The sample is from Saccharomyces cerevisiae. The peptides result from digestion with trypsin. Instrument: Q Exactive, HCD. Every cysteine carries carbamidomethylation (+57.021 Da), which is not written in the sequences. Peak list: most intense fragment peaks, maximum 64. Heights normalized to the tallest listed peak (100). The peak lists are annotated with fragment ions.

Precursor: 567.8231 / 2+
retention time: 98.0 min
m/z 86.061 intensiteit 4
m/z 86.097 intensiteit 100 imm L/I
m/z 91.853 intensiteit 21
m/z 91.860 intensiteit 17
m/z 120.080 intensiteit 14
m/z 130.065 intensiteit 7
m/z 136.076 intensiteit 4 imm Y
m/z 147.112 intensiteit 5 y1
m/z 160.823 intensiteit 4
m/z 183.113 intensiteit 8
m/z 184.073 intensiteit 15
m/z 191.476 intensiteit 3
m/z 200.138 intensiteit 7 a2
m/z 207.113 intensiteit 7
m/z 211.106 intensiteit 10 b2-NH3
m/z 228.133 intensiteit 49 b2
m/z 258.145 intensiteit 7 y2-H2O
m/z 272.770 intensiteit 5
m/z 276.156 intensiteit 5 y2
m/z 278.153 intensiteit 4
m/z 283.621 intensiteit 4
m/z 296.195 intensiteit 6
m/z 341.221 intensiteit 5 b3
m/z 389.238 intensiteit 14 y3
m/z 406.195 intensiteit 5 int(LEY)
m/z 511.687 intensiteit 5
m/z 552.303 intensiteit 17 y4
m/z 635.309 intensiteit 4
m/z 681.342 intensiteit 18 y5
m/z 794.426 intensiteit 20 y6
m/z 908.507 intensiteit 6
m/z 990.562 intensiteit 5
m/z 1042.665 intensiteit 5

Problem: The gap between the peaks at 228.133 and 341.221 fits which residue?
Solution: Difference 113.088, in line with leucine or isoleucine (L/I) (residue mass 113.084).

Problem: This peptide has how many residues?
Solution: 9 residues.

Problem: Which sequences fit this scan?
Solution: LNILEYLEK
Match confidence: almost certain, 99%
Alternative assignments: none found

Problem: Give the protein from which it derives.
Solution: Origin recognition complex subunit 4 (ORC4, P54791), residues 254 to 262.

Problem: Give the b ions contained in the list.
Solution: b2 and b3.

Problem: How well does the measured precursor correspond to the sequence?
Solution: Against the calculated m/z of 567.8239, the error is -1.4 ppm.